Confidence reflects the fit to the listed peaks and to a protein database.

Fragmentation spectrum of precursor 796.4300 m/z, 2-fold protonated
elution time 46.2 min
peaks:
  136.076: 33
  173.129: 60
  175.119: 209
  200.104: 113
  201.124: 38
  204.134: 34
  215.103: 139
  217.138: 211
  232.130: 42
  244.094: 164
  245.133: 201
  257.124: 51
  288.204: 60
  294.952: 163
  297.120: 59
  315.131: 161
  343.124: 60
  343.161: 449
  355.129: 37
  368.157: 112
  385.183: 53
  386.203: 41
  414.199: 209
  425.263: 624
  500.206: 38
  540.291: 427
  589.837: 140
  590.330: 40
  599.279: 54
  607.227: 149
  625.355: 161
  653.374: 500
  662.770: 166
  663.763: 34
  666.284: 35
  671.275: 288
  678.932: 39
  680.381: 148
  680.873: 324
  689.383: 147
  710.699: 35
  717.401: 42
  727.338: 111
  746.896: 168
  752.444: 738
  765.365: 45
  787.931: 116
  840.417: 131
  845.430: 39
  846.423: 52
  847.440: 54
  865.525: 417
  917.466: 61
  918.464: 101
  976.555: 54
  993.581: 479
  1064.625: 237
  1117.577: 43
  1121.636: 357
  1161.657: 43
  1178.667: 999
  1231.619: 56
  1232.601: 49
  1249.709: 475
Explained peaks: 175.119 is y1, 288.204 is y2, 425.263 is y3, 540.291 is y4, 653.374 is y5, 752.444 is y6, 865.525 is y7, 993.581 is y8, 1064.625 is y9, 1121.636 is y10, 1178.667 is y11, 589.837 is y11²⁺, 1249.709 is y12, 625.355 is y12²⁺, 689.383 is y13²⁺, 746.896 is y14²⁺, 215.103 is b2, 343.161 is b3, 414.199 is b4, 599.279 is b7, 727.338 is b8, 840.417 is b9, 976.555 is y8-NH3, 680.381 is y13-H2O²⁺, 680.873 is y13-NH3²⁺, 386.203 is a4, 200.104 is int(QA), 244.094 is int(DQ), 257.124 is int(QAG), 315.131 is int(DQA)
Top hit: VDQAGGAQIVIDHLR
Probability: 99%
Also possible: none
Mods: none | Chemical formula: C68H114N22O22 | Share of listed intensity explained: 76% | Organism: Homo sapiens | Residues whose order the peaks leave open: none

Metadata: Sample species: Homo sapiens. Fragmented by HCD.